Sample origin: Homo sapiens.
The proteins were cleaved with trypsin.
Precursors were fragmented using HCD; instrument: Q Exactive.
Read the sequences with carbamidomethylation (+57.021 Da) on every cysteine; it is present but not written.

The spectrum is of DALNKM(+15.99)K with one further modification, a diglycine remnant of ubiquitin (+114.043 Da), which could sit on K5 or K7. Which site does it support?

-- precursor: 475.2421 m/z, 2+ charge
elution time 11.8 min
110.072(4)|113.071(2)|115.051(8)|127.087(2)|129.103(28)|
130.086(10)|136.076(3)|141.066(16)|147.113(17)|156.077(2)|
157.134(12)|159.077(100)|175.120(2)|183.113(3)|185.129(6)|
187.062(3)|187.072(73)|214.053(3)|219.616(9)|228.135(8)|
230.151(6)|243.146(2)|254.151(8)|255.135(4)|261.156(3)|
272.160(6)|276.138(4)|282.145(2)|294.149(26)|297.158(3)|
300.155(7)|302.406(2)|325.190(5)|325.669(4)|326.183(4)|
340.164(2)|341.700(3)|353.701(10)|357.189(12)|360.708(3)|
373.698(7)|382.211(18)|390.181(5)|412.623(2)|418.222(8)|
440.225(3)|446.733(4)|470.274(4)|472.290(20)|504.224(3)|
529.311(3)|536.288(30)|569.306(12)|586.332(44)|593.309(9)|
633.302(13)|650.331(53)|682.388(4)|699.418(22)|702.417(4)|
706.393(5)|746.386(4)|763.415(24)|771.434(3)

Compatible with y1 at 147.113 and y2 at 294.149: K5. Not compatible: K7. Position of the modification: K5. Written out: DALNK(+114.04)M(+15.99)K.

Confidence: 0.99
Ion assignments: y1-H2O (129.103); y1-NH3 (130.086); y1 (147.113); internal AL-CO (157.134); a2 (159.077); internal AL (185.129); b2 (187.072); internal LN (228.135); y2-CH4SO (230.151); a3 (272.160); y2-H2O (276.138); b3-H2O (282.145); y2 (294.149); b3 (300.155); y4^2 (325.669); internal NK(+114.04) (357.189); y5-NH3^2 (373.698); y5^2 (382.211); internal K(+114.04)M(+15.99) (390.181); internal LNK(+114.04) (470.274); y3-CH4SO (472.290); internal NK(+114.04)M(+15.99) (504.224); y3 (536.288); y4-CH4SO (586.332); y4-NH3 (633.302); y4 (650.331); y5-CH4SO (699.418); y5-NH3 (746.386); y5 (763.415)